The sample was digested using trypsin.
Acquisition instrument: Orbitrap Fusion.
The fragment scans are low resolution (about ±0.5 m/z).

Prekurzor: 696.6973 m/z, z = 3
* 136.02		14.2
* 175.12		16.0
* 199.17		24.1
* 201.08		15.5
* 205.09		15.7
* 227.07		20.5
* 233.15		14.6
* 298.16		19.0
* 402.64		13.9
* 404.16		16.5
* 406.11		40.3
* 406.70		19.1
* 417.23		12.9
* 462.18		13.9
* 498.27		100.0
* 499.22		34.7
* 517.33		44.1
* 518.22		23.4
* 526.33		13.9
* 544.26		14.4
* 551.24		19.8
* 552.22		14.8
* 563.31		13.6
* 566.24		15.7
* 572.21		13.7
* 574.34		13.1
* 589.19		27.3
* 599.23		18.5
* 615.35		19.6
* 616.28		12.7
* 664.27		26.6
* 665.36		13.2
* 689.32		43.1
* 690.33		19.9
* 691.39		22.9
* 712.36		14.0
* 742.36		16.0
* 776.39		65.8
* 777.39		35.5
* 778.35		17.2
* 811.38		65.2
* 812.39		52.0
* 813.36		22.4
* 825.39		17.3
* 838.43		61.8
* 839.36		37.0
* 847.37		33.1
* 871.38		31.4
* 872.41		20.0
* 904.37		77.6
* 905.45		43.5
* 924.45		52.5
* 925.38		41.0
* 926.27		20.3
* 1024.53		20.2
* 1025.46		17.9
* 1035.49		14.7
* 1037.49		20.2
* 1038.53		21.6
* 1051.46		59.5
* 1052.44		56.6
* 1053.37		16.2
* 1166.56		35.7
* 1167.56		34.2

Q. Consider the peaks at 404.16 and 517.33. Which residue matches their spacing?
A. Difference 113.17, in line with leucine or isoleucine (L/I) (residue mass 113.08).

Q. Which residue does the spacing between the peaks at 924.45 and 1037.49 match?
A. It works out to 113.04, which fits leucine or isoleucine (L/I) (residue mass 113.08).

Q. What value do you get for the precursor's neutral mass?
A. The calculation (m/z − 1.00728) × 3 returns 2087.070 Da.

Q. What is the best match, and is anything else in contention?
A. VPEPQIM(ox)IIFGASGDLTQR, secure

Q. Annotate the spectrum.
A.
- 175.12: y1
- 298.16: a3
- 404.16: y3
- 517.33: y4
- 526.33: y10²⁺
- 551.24: b5
- 664.27: b6
- 665.36: b6 isotope
- 689.32: y6
- 690.33: y6 isotope
- 776.39: y7
- 777.39: y7 isotope
- 811.38: b7
- 847.37: y8
- 904.37: y9
- 905.45: y9 isotope
- 924.45: b8
- 1037.49: b9
- 1051.46: y10
- 1166.56: b10-H2O

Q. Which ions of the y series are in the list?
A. y1, y3, y4, y6, y7, y8, y9 and y10.